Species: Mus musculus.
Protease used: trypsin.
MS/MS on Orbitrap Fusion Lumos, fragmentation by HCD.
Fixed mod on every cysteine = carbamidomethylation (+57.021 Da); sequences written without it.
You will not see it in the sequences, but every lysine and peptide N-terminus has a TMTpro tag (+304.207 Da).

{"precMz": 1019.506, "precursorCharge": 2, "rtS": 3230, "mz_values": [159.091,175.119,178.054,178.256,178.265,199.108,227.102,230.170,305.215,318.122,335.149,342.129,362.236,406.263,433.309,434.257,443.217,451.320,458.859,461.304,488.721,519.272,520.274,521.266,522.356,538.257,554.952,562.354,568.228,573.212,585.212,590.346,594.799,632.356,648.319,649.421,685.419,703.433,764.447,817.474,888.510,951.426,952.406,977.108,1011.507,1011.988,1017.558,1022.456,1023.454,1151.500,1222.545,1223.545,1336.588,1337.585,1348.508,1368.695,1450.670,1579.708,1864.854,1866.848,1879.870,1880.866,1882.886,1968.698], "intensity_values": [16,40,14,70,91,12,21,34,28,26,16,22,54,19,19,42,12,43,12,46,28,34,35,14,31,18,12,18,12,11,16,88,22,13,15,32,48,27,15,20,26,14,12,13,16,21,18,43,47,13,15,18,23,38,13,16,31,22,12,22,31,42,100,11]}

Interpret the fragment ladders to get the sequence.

Neutral precursor mass: 2036.997 Da, from m/z 1019.506 at charge 2+.

From the C-terminus, the y series, with water plus one proton (19.018) as its origin:
y1 175.119: +156.101 = R
y2 335.149: +160.030 = C(+57.02)
y4 519.272: +184.123 = tentatively A + L/I, order unknown
y5 648.319: +129.047 = E
Mass difference, last y ion to MH+: 1389.69 = an unassigned stretch

For the b series, read from the N-terminus and start from a proton (1.007):
b1 362.236: +361.229 = G with the terminal +304.21
b2 461.304: +99.068 = V
b3 590.346: +129.042 = E
b4 703.433: +113.087 = L/I
b5 817.474: +114.041 = N
b6 888.510: +71.036 = A
b7 1017.558: +129.048 = E

The complement of y 648.319 lies 373.13 from b 1017.558: an unassigned stretch

These steps get as far as GVELNAE<373.13>E<184.123>CR, leaving the gaps open. I and L are not distinguished.

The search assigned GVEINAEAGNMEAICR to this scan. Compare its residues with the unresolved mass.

AGNM weighs 373.142, for the gap of 373.13.
AI weighs 184.121, for the gap of 184.123.
The peptide's calculated mass is 2036.994 Da.

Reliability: secure
Peak identities:
175.119  y1
335.149  y2
519.272  y4
648.319  y5
362.236  b1
461.304  b2
590.346  b3
703.433  b4
817.474  b5
888.510  b6
1017.558  b7
318.122  y2-NH3
685.419  b4-H2O
433.309  a2
562.354  a3
305.215  cleaved tag